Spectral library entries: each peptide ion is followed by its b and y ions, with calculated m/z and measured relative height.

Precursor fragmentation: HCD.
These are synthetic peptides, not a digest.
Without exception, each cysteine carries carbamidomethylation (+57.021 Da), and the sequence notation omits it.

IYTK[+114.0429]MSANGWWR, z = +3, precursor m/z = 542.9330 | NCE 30
```
175.12: 39 y1
277.15: 42 b2
361.20: 51 y2
547.28: 23 y3
604.30: 84 y4
625.30: 29 y9²⁺
675.82: 55 y10²⁺
718.34: 71 y5
757.35: 34 y11²⁺
789.38: 36 y6
838.41: 8 b6
876.41: 85 y7
909.45: 11 b7
1007.45: 100 y8
```

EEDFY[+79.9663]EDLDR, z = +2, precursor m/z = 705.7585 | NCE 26
```
175.12: 22 y1
259.09: 20 b2
290.15: 26 y2
403.23: 18 y3
518.26: 23 y4
519.20: 51 y7²⁺
576.72: 33 y8²⁺
647.30: 67 y5
890.33: 100 y6
1037.40: 33 y7
1152.42: 48 y8
```

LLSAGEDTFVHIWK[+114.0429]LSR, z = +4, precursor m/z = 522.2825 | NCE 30
```
175.12: 2 y1
227.18: 31 b2
262.15: 12 y2
314.21: 5 b3
375.24: 13 y3
442.27: 3 b5
527.30: 36 y7²⁺
567.96: 2 y13³⁺
576.84: 25 y8²⁺
617.37: 8 y4
650.37: 41 y9²⁺
686.34: 3 b7
700.89: 28 y10²⁺
758.41: 47 y11²⁺
803.45: 31 y5
822.93: 15 y12²⁺
851.44: 100 y13²⁺
886.96: 15 y14²⁺
916.54: 21 y6
930.47: 8 y15²⁺
1053.60: 17 y7
```

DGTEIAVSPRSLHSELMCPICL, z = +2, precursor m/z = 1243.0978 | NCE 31
```
292.13: 65 y2
403.15: 18 b4
405.22: 8 y3
502.27: 100 y4
516.23: 12 b5
587.27: 22 b6
662.30: 52 y5
686.34: 8 b7
790.39: 32 b15²⁺
846.93: 43 b16²⁺
912.45: 32 b17²⁺
985.49: 10 y17²⁺
992.47: 62 b18²⁺
1040.99: 10 b19²⁺
1097.54: 40 b20²⁺
1177.55: 25 b21²⁺
1226.64: 10 b12
1363.70: 15 b13
```

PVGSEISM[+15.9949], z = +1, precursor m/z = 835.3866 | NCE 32
```
166.05: 13 y1
197.13: 26 b2
253.09: 46 y2
254.15: 20 b3
341.18: 27 b4
366.17: 13 y3
470.22: 100 b5
583.31: 38 b6
670.34: 16 b7
```

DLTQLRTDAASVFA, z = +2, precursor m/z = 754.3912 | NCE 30
```
229.12: 11 b2
237.12: 100 y2
330.17: 4 b3
336.19: 3 y3
472.25: 3 b8²⁺
507.76: 12 b9²⁺
543.28: 7 b10²⁺
571.31: 4 b5
586.80: 16 b11²⁺
727.41: 7 b6
943.48: 13 b8
1014.52: 11 b9
1085.56: 19 b10
1172.59: 43 b11
1271.66: 80 b12
1279.66: 4 y12
```

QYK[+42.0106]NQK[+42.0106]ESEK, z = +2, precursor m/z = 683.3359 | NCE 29
```
147.11: 38 y1
276.16: 15 y2
292.13: 13 b2
363.19: 71 y3
492.23: 41 y4
537.77: 10 y8²⁺
662.34: 46 y5
790.39: 30 y6
904.44: 100 y7
1074.54: 71 y8
```

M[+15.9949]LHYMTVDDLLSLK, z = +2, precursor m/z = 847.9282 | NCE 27
```
147.11: 13 y1
260.20: 10 y2
261.13: 5 b2
347.23: 19 y3
398.19: 32 b3
460.31: 4 y4
561.25: 16 b4
561.73: 10 b9²⁺
573.40: 14 y5
618.28: 9 b10²⁺
674.82: 3 b11²⁺
688.42: 8 y6
692.29: 12 b5
717.87: 100 y12²⁺
803.45: 8 y7
892.41: 3 b7
902.52: 9 y8
1003.57: 20 y9
1007.43: 6 b8
1122.46: 18 b9
1134.61: 36 y10
1235.54: 10 b10
1297.67: 37 y11
1348.63: 10 b11
1434.73: 11 y12
```

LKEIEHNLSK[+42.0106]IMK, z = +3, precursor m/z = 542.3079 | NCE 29
```
147.11: 7 y1
242.19: 9 b2
278.15: 6 y2
371.23: 5 b3
375.71: 7 b6²⁺
391.24: 2 y3
432.73: 10 b7²⁺
484.31: 1 b4
489.27: 4 b8²⁺
506.78: 12 y8²⁺
561.34: 3 y4
571.31: 6 y9²⁺
617.84: 10 b10²⁺
627.85: 16 y10²⁺
648.37: 15 y5
674.39: 6 b11²⁺
692.37: 100 y11²⁺
739.91: 1 b12²⁺
750.41: 3 b6
756.42: 45 y12²⁺
761.46: 9 y6
864.46: 2 b7
875.50: 12 y7
1012.56: 3 y8
1141.60: 2 y9
1234.68: 1 b10
```

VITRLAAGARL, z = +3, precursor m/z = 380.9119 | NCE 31
```
132.10: 4 y1
213.16: 2 b2
414.26: 2 y8²⁺
416.26: 6 y4
464.79: 100 y9²⁺
470.31: 2 b4
487.30: 5 y5
521.33: 49 y10²⁺
558.34: 4 y6
671.42: 5 y7
```

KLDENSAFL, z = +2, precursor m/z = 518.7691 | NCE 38
```
132.10: 100 y1
242.19: 6 b2
279.17: 78 y2
300.65: 1 b5²⁺
344.17: 4 b6²⁺
357.21: 17 b3
486.26: 16 b4
600.30: 20 b5
687.33: 46 b6
758.37: 54 b7
905.44: 9 b8
```

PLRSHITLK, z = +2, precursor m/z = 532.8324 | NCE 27
```
147.11: 58 y1
211.14: 3 b2
260.20: 56 y2
296.17: 3 b5²⁺
352.71: 20 b6²⁺
361.24: 55 y3
367.25: 8 b3
403.24: 100 b7²⁺
427.76: 2 y7²⁺
454.28: 3 b4
459.78: 77 b8²⁺
474.33: 11 y4
484.31: 4 y8²⁺
591.34: 29 b5
698.42: 8 y6
704.42: 55 b6
805.47: 40 b7
854.52: 4 y7
918.55: 53 b8
967.60: 2 y8
```

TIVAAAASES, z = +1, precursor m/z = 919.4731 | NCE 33
```
215.14: 100 b2
235.09: 5 y2
314.21: 86 b3
322.12: 9 y3
385.24: 74 b4
393.16: 4 y4
456.28: 58 b5
464.20: 3 y5
527.32: 36 b6
535.24: 2 y6
598.36: 7 b7
685.39: 1 b8
```

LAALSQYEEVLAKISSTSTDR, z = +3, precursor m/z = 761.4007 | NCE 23
```
175.12: 2 y1
185.13: 36 b2
256.17: 44 b3
369.25: 15 b4
456.28: 3 b5
478.23: 1 y4
497.76: 3 y9²⁺
533.28: 4 y10²⁺
579.27: 1 y5
584.34: 3 b6
589.82: 4 y11²⁺
666.31: 4 y6
703.88: 4 y13²⁺
708.89: 1 b13²⁺
747.40: 2 b7
753.34: 12 y7
765.43: 2 b14²⁺
768.40: 10 y14²⁺
808.95: 1 b15²⁺
849.93: 25 y15²⁺
866.42: 6 y8
913.96: 22 y16²⁺
957.48: 100 y17²⁺
994.52: 2 y9
1005.49: 2 b9
1014.02: 28 y18²⁺
1049.54: 43 y19²⁺
1065.55: 2 y10
1085.06: 9 y20²⁺
1104.56: 2 b10
1288.68: 1 b12
```